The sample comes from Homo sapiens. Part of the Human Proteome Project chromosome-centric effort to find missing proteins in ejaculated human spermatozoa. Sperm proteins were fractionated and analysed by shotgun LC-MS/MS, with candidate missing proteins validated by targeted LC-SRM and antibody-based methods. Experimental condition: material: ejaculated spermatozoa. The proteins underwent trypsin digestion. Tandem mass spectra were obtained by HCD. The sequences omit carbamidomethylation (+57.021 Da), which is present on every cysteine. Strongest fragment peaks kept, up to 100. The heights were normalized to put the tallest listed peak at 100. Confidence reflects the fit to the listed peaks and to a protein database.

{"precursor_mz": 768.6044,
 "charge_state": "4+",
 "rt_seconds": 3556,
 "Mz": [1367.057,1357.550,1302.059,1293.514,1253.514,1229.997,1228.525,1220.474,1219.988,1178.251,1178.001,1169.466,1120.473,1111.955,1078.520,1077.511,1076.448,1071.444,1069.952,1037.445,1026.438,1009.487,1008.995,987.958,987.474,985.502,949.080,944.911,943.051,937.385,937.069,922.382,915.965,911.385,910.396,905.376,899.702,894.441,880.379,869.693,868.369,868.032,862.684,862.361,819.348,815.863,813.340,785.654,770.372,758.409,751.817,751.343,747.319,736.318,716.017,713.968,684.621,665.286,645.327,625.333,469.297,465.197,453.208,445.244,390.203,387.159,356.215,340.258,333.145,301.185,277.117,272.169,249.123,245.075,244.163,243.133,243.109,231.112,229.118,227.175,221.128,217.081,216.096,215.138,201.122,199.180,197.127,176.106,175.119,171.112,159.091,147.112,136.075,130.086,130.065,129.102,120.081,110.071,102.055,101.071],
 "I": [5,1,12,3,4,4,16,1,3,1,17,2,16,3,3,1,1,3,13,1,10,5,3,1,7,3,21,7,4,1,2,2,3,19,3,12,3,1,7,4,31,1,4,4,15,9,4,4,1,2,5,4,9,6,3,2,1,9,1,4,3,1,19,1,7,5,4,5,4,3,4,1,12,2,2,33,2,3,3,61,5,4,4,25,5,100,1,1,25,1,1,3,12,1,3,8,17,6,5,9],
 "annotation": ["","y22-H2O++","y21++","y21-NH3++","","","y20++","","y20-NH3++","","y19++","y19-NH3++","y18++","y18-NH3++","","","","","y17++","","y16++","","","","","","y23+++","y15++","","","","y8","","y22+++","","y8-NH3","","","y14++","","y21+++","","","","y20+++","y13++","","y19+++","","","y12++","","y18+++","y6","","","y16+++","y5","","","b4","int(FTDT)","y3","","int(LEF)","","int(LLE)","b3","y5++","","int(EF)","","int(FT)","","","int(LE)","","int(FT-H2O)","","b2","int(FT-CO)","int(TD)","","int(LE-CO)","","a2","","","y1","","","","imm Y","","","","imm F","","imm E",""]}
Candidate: LLLEFTDTSYEEKRYTCGEAPDYDR
Confidence: firm, 99%
Alternative assignments: none
Mods: only the fixed ones; Bonds covered: 17 of 24; From protein: Glutathione S-transferase Mu 3 (GSTM3, P21266); Location: 23-47; Organism: Homo sapiens; Precursor neutral mass: 3070.388 Da; Residues the ladder does not order: R14-C17, G18-E19, P21-D22, Y23-D24